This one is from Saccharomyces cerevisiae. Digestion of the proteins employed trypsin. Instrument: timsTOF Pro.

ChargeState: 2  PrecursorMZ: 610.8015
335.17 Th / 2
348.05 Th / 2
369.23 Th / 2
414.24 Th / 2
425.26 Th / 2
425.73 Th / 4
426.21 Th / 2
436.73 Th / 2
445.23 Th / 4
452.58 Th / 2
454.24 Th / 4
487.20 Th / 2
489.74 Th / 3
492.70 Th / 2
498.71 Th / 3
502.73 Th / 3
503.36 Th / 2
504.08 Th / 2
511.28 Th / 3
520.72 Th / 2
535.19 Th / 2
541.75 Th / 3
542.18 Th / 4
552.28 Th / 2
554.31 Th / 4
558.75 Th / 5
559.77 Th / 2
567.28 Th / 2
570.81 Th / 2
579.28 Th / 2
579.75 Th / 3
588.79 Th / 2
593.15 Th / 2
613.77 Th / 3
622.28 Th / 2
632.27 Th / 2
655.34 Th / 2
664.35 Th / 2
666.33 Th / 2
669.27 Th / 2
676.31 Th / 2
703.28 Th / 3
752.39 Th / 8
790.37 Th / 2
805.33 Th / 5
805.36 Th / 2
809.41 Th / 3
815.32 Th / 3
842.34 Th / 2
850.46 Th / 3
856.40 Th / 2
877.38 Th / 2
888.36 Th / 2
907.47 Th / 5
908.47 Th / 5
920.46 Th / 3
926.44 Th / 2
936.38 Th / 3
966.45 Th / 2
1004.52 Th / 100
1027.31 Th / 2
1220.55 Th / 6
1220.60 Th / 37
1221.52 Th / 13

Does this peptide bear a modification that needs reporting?
Nope.

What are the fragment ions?
425.26: y3+ +HIR, 554.31: y4+ +E, 850.46: y7+ +PAQ, 425.73: y7++, 907.47: y8+ +G, 454.24: y8++, 1004.52: y9+ +P, 567.28: y10++ +E, 664.35: y5-H2O+, 445.23: y8-H2O++, 1220.60: precursor+, 908.47: y8+ iso1

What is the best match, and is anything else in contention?
SEPGPAQEHIR
Match confidence: 98%

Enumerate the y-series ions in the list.
y3, y4, y7, y8, y9 and y10.

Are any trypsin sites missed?
There are none.

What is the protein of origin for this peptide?
Dolichyl-phosphate-mannose--protein mannosyltransferase 5 (PMT5, P52867), residues 448 to 458.

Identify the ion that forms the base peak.
Peak at m/z 1004.52, assigned y9+: the last 9 residues (PGPAQEHIR), charge 1+.